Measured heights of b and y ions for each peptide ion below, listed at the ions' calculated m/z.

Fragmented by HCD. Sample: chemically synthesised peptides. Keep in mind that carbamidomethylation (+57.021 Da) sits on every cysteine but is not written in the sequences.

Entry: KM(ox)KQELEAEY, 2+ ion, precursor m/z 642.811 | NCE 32
182.081: 999 y1
311.124: 179 y2
331.171: 119 b5^2
382.161: 104 y3
404.233: 134 b3
452.234: 358 b7^2
487.752: 507 b8^2
552.274: 790 b9^2
661.334: 283 b5
774.418: 283 b6
903.460: 403 b7
974.498: 522 b8
1103.540: 268 b9

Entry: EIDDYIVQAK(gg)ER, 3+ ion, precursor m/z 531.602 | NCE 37
175.119: 220 y1
243.134: 50 b2
304.162: 150 y2
309.172: 20 y4^2
358.161: 10 b3
373.201: 20 y5^2
422.735: 30 y6^2
473.188: 90 b4
546.299: 290 y3
617.337: 859 y4
636.251: 100 b5
745.395: 999 y5
749.335: 20 b6
844.464: 839 y6
957.548: 140 y7
1120.611: 20 y8

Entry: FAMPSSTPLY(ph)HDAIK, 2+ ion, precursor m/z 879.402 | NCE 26
147.113: 50 y1
219.113: 130 b2
260.197: 20 y2
331.234: 30 y3
350.153: 30 b3
518.747: 10 y8^2
569.271: 10 y9^2
583.320: 20 y5
612.787: 20 y10^2
621.270: 10 b6
656.303: 30 y11^2
704.829: 999 y12^2
722.318: 30 b7
770.349: 180 y13^2
805.868: 10 y14^2
1036.486: 260 y8
1137.534: 60 y9
1224.566: 40 y10
1311.598: 50 y11
1408.651: 140 y12

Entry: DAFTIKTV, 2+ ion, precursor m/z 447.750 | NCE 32
118.086: 164 y1
187.071: 618 b2
219.134: 236 y2
334.140: 127 b3
347.229: 999 y3
354.718: 73 y6^2
435.187: 109 b4
460.313: 363 y4
561.361: 490 y5
708.429: 182 y6
777.414: 36 b7

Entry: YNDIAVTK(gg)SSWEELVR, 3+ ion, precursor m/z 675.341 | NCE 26
175.119: 120 y1
274.187: 70 y2
278.114: 340 b2
387.271: 80 y3
393.140: 579 b3
416.222: 40 y6^2
459.738: 10 y7^2
503.254: 20 y8^2
506.225: 130 b4
510.261: 10 b8^2
516.314: 170 y4
553.777: 10 b9^2
577.262: 110 b5
597.293: 20 b10^2
624.323: 220 y9^2
645.357: 300 y5
674.846: 999 y10^2
676.330: 120 b6
724.381: 410 y11^2
759.899: 919 y12^2
777.378: 30 b7
816.441: 260 y13^2
831.436: 250 y6
873.955: 569 y14^2
918.468: 240 y7
930.976: 220 y15^2
1005.500: 430 y8
1019.516: 10 b8
1247.638: 70 y9
1348.686: 90 y10
1447.754: 20 y11
1518.791: 10 y12

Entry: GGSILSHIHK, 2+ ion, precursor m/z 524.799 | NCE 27
115.050: 20 b2
147.113: 320 y1
202.082: 180 b3
284.172: 370 y2
311.177: 10 y5^2
315.166: 320 b4
367.719: 120 y6^2
397.256: 140 y3
424.261: 270 y7^2
428.250: 90 b5
451.746: 140 b9^2
467.777: 310 y8^2
496.288: 100 y9^2
515.282: 60 b6
534.315: 220 y4
621.347: 899 y5
652.341: 110 b7
734.431: 999 y6
765.425: 250 b8
847.515: 90 y7
902.484: 320 b9
934.547: 20 y8

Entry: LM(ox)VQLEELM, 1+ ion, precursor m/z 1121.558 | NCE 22
261.127: 40 b2
360.195: 30 b3
488.254: 200 b4
601.338: 260 b5
634.312: 40 y5
730.380: 380 b6
762.370: 90 y6
859.423: 669 b7
861.439: 90 y7
972.507: 999 b8